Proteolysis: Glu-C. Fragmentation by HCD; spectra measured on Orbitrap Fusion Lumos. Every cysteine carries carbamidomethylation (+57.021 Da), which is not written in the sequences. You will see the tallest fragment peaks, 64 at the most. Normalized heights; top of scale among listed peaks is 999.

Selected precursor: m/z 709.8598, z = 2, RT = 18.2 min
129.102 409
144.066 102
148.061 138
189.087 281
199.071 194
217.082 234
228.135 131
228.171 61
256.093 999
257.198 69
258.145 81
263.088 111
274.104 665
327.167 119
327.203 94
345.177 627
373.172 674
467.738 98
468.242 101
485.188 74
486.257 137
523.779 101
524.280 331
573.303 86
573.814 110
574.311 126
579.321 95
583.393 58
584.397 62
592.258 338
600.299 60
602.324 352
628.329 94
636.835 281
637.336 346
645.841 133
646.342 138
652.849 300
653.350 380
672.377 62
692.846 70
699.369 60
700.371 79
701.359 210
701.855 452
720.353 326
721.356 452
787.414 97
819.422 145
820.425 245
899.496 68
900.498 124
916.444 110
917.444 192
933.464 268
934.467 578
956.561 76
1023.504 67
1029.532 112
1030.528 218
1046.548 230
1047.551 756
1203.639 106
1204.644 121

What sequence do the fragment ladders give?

Precursor record: m/z 709.8598 | charge 2+ | neutral mass 1417.705 Da.

The y series goes from the C-terminus, and its starting value is water plus a proton (19.018):
y1 148.061: +129.043 = E
y2 263.088: +115.027 = D
y? 592.258: +329.170 = a gap, not read here
y? 720.353: +128.095 = K
y? 819.422: +99.069 = V
y? 933.464: +114.042 = N
y? 1046.548: +113.084 = L/I
Remainder from the last y ion to MH+: 372.16 = maybe W + W

b series, read from the N-terminus, starting from a proton (1.007):
b2 217.082: +216.075 = maybe D + T, or E + S; order not shown
b3 274.104: +57.022 = G
b4 373.172: +99.068 = V
b5 486.257: +113.085 = L/I
b6 600.299: +114.042 = N
b7 699.369: +99.070 = V

The steps fix {216.075}GVLNVK{329.170}DE, where a mass stands for residues that they leave open. L stands for leucine or isoleucine, which have the same mass.

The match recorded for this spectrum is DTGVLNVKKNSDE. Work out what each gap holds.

DT accounts for the 216.075 gap (calc. 216.075).
KNS accounts for the 329.170 gap (calc. 329.170).
The peptide's calculated mass is 1417.705 Da.

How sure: firm
Assignments: y1 (148.061), a2 (189.087), b2-H2O (199.071), b2 (217.082), b3-H2O (256.093), int. TGV (258.145), y2 (263.088), b3 (274.104), int. VLN (327.203), a4 (345.177), b4 (373.172), b5-H2O (468.242), b5 (486.257), y9^2 (523.779), y5 (592.258), b6 (600.299), b7 (699.369), y6 (720.353), y7 (819.422), y8-NH3 (916.444), y8 (933.464), y9-NH3 (1029.532), y9 (1046.548)